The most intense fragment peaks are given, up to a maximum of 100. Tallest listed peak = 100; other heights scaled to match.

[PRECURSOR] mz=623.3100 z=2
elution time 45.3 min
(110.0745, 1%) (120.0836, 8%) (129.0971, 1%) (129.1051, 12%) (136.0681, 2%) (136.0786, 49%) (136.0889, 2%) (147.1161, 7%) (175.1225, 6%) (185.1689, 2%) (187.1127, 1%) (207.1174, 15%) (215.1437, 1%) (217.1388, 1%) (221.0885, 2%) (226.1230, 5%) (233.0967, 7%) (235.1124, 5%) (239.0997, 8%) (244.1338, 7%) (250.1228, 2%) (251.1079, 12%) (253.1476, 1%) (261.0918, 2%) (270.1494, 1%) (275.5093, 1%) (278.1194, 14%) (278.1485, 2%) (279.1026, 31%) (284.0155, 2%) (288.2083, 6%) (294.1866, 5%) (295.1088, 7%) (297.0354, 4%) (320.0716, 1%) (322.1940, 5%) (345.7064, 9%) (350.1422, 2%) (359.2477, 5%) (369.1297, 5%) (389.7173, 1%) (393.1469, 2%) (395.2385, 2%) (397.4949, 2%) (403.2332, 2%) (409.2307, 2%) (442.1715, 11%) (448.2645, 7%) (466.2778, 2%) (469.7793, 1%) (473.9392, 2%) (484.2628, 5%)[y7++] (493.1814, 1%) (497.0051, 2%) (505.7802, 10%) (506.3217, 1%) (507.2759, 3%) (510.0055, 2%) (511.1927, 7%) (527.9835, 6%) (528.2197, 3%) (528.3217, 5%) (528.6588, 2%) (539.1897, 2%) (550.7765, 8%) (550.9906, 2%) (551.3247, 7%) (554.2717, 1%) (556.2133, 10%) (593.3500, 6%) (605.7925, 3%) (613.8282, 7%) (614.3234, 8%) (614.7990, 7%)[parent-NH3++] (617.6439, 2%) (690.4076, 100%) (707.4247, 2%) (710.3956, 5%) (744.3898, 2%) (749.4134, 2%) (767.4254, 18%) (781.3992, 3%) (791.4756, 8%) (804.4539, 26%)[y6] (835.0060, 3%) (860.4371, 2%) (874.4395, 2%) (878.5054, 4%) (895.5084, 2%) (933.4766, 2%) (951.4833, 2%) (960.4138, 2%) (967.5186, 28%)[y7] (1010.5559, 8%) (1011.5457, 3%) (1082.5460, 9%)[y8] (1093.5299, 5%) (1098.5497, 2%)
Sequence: YN(deam)YPRRYGR (confidence 0.90)
Elemental formula: C56H80N18O15; Calculated mass: 1244.6051 Da; Share of listed intensity explained: 12%; Backbone bonds with an ion: 3 of 8

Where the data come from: The material is from Homo sapiens. Fragmentation = HCD.